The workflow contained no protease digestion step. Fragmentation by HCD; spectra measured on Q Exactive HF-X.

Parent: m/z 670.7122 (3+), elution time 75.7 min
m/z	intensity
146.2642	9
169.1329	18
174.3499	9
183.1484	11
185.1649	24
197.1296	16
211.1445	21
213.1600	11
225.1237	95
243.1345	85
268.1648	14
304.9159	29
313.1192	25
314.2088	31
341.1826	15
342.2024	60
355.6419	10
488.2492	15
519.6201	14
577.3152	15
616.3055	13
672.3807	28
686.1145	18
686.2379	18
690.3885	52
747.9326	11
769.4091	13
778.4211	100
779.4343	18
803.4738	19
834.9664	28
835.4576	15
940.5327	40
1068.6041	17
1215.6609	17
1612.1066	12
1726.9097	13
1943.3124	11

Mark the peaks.
m/z 577.3152: y5
m/z 690.3885: y6 +L
m/z 803.4738: y7 +I
m/z 940.5327: y8 +H
m/z 1068.6041: y9 +Q
m/z 1215.6609: y10 +F
m/z 672.3807: y11^2 +K
m/z 778.4211: y13^2 +PD
m/z 834.9664: y14^2 +I
m/z 243.1345: b2 +(+42.01)-SL
m/z 342.2024: b3 +V
m/z 769.4091: y13-18^2
m/z 225.1237: b2-18
m/z 314.2088: a3
m/z 183.1484: int IP-28
m/z 185.1649: int LV-28
m/z 211.1445: int IP
m/z 213.1600: int LV
m/z 341.1826: int PDK
m/z 488.2492: int PDKF
m/z 616.3055: int PDKFQ

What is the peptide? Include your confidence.
(+42.01)-SLVIPDKFQHILRIMGT
Confidence in the match: firm, 99%
Lower-ranked matches: nothing close

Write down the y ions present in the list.
y5, y6, y7, y8, y9, y10, y11, y13 and y14.

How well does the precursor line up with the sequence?
The m/z calculates to 670.7117, so the error is +0.8 ppm.